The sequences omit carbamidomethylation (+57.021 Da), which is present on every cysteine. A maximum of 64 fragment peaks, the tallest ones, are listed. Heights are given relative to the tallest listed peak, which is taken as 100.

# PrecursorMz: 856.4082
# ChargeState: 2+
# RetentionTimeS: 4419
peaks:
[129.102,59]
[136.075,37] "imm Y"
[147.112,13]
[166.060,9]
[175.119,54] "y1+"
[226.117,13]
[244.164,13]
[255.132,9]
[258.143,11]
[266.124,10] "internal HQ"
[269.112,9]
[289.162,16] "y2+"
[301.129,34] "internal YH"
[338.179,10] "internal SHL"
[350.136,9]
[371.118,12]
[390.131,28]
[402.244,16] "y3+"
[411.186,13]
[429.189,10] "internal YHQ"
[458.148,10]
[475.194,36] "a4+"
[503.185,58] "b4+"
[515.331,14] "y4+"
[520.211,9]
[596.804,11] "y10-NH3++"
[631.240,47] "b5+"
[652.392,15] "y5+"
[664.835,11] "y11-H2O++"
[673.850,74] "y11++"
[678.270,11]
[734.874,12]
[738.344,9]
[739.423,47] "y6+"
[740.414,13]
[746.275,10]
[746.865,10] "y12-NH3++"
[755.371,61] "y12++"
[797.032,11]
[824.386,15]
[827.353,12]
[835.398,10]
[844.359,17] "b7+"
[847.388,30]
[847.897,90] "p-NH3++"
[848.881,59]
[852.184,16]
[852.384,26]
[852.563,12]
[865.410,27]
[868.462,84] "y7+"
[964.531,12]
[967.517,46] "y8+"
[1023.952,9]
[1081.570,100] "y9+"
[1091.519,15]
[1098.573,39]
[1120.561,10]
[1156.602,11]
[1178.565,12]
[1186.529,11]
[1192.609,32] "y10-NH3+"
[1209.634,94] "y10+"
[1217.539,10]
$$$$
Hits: {"SDYHQNVESHLLNR": "99%"}
Modifications: none
Calculated monoisotopic mass: 1710.8074 Da
Mass error: -3.2 ppm
Protein's organism: Homo sapiens
Measured neutral mass: 1710.802 Da
Residues whose order the peaks leave open: S1-D2

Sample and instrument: Species sampled: Homo sapiens. Conditions of this sample: strain: K562; treatment: none (nuclear proteome); extract: nuclear extract, FASP digest; method: label-free, UPS2 spike-in. Fragmentation = HCD.